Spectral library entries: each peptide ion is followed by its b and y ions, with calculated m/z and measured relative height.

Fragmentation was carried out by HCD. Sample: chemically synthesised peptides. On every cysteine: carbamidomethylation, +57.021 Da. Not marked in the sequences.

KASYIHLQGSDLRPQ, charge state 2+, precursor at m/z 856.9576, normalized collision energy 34
147.076:29 <y1>
244.129:84 <y2>
450.235:5 <b4>
513.314:100 <y4>
563.319:18 <b5>
575.802:15 <y10^2>
628.341:5 <y5>
700.378:23 <b6>
735.397:10 <b13^2>
757.392:9 <y13^2>
772.395:41 <y7>
792.910:9 <y14^2>
813.462:15 <b7>
900.453:50 <y8>
1013.537:69 <y9>
1150.596:94 <y10>
1200.601:13 <b11>
1263.680:30 <y11>

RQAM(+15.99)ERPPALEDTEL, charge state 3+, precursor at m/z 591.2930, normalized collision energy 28
132.102:40 <y1>
261.145:3 <y2>
362.192:1 <y3>
394.695:2 <b6^2>
443.222:1 <b7^2>
491.748:1 <b8^2>
527.267:17 <b9^2>
583.809:33 <b10^2>
632.282:1 <b5>
648.330:32 <b11^2>
705.843:57 <b12^2>
756.367:42 <b13^2>
788.383:1 <b6>
790.383:1 <y7>
820.888:100 <b14^2>

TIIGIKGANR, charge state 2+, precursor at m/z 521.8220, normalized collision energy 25
175.119:5 <y1>
215.139:32 <b2>
273.161:1 <y5^2>
289.162:1 <y2>
328.223:7 <b3>
329.703:1 <y6^2>
358.214:13 <y7^2>
360.199:2 <y3>
385.245:14 <b4>
414.756:100 <y8^2>
417.220:24 <y4>
471.298:6 <y9^2>
498.329:7 <b5>
545.315:32 <y5>
626.424:2 <b6>
658.399:7 <y6>
715.421:41 <y7>
828.505:36 <y8>
868.525:2 <b9>

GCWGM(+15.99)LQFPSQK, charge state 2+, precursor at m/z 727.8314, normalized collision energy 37
147.113:12 <y1>
218.059:26 <b2>
275.171:10 <y2>
362.203:22 <y3>
404.139:4 <b3>
459.256:100 <y4>
461.160:4 <b4>
606.325:33 <y5>
608.196:1 <b5>
721.280:1 <b6>
734.383:6 <y6>
847.467:9 <y7>
994.503:2 <y8>
1051.524:6 <y9>
1237.603:1 <y10>

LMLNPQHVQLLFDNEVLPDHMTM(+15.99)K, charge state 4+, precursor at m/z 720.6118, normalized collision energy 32
147.113:7 <y1>
245.132:71 <b2>
294.148:6 <y2>
332.151:4 <y5^2>
358.216:7 <b3>
363.181:3 <y9^3>
395.196:7 <y3>
406.195:5 <y10^3>
438.191:33 <y7^2>
472.259:8 <b4>
494.733:13 <y8^2>
526.236:7 <y4>
531.282:7 <b9^2>
587.824:9 <b10^2>
663.295:16 <y5>
665.810:5 <y11^2>
697.370:3 <b6>
723.324:5 <y12^2>
728.359:5 <y18^3>
775.413:16 <b13^2>
778.322:6 <y6>
785.404:3 <b20^3>
796.858:4 <y13^2>
803.396:11 <y20^3>
832.435:4 <b14^2>
834.429:6 <b7>
841.410:8 <y21^3>
875.375:100 <y7>
896.956:6 <b15^2>
933.497:7 <b8>
973.971:4 <y16^2>
988.459:34 <y8>
1061.556:9 <b9>
1087.527:16 <y9>
1092.035:4 <y18^2>
1174.640:6 <b10>
1287.724:6 <b11>
1445.640:3 <y12>

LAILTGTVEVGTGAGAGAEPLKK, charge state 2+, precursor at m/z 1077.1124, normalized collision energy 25
298.213:31 <b3>
485.345:50 <y4>
512.344:11 <b5>
614.387:9 <y5>
742.446:18 <y7>
769.482:13 <b8>
821.444:15 <y18^2>
870.504:29 <y9>
871.968:21 <y19^2>
898.524:23 <b9>
928.510:34 <y20^2>
941.541:13 <y10>
997.593:21 <b10>
998.563:38 <y11>
1054.614:14 <b11>
1099.611:20 <y12>
1156.632:100 <y13>
1255.700:36 <y14>
1384.743:47 <y15>
1483.812:15 <y16>
1641.881:30 <y18>
1742.928:31 <y19>

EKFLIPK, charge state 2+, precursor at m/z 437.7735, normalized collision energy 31
147.113:18 <y1>
244.166:100 <y2>
258.145:4 <b2>
357.250:21 <y3>
373.252:7 <y6^2>
405.213:4 <b3>
470.334:6 <y4>
518.297:5 <b4>
617.402:34 <y5>
631.381:7 <b5>

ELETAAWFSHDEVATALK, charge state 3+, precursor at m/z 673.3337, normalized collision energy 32
147.113:39 <y1>
243.134:43 <b2>
260.197:29 <y2>
331.234:18 <y3>
372.177:10 <b3>
432.282:17 <y4>
492.261:46 <y9^2>
503.319:21 <y5>
535.777:41 <y10^2>
544.261:2 <b5>
602.387:14 <y6>
609.312:78 <y11^2>
702.351:89 <y12^2>
731.430:15 <y7>
737.870:100 <y13^2>
773.388:64 <y14^2>
823.912:61 <y15^2>
846.457:35 <y8>
888.434:37 <y16^2>
983.516:30 <y9>
1070.548:64 <y10>
1217.616:48 <y11>
1287.564:2 <b11>
1403.695:8 <y12>
1474.733:4 <y13>

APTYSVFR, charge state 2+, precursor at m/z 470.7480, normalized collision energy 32
169.097:23 <b2>
175.119:11 <y1>
270.145:7 <b3>
322.187:8 <y2>
336.179:1 <y5^2>
386.703:1 <y6^2>
421.256:9 <y3>
433.208:2 <b4>
435.229:45 <y7^2>
508.288:54 <y4>
671.351:74 <y5>
772.399:100 <y6>
869.452:10 <y7>